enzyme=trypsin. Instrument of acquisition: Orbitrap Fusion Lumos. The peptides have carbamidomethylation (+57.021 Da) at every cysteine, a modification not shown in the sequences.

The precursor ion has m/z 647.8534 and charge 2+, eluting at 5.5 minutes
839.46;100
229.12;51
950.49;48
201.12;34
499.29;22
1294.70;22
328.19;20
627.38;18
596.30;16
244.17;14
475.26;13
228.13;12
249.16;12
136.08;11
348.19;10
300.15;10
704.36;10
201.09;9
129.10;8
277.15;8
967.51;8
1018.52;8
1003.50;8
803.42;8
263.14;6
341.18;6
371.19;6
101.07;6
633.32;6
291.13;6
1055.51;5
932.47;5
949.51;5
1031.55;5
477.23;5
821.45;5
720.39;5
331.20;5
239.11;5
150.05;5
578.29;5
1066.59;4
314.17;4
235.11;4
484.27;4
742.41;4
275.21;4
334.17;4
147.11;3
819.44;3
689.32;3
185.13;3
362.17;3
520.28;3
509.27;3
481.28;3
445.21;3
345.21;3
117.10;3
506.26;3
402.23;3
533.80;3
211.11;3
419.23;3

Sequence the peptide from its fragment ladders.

Taking the precursor at m/z 647.8534 with its charge of 2+, we get a neutral mass of 1293.692 Da.

Reading the y ions from the C-terminus, with water plus a proton (19.018) as the start:
y1 147.11: +128.09 = K
y2 244.17: +97.06 = P
y3 331.20: +87.03 = S
y4 402.23: +71.03 = A
y5 499.29: +97.06 = P
y6 627.38: +128.09 = K
y7 742.41: +115.03 = D
y8 839.46: +97.05 = P
y9 967.51: +128.05 = Q
y10 1066.59: +99.08 = V
Subtract the last y ion from the whole peptide (MH+): 228.11 = a gap that may be D + L/I, or E + V, or M + P (this step gives no order)

Starting from a proton (1.007), the b series reads from the N-terminus:
b2 229.12: +228.11 = a gap that may be D + L/I, or E + V, or M + P (this step gives no order)
b3 328.19: +99.07 = V

Sequence with mass gaps: [228.11 Da]VQPDKPASPK.

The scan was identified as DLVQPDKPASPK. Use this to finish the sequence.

DL weighs 228.111, for the gap of 228.11.
Its calculated mass is 1293.693 Da, and the precursor gives 1293.692.

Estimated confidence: secure, 99%
Peak identities: 101.07 Q immonium | 129.10 y1-H2O | 147.11 y1 | 201.12 a2 | 211.11 b2-H2O | 228.13 VQ internal | 229.12 b2 | 244.17 y2 | 314.17 y3-NH3 | 328.19 b3 | 331.20 y3 | 341.18 PDK internal | 402.23 y4 | 475.26 y9-H2O++ | 481.28 y5-H2O | 499.29 y5 | 509.27 PDKPA internal | 533.80 y10++ | 596.30 PDKPAS internal | 627.38 y6 | 742.41 y7 | 821.45 y8-H2O | 839.46 y8 | 949.51 y9-H2O | 950.49 y9-NH3 | 967.51 y9 | 1066.59 y10 | 1294.70 parent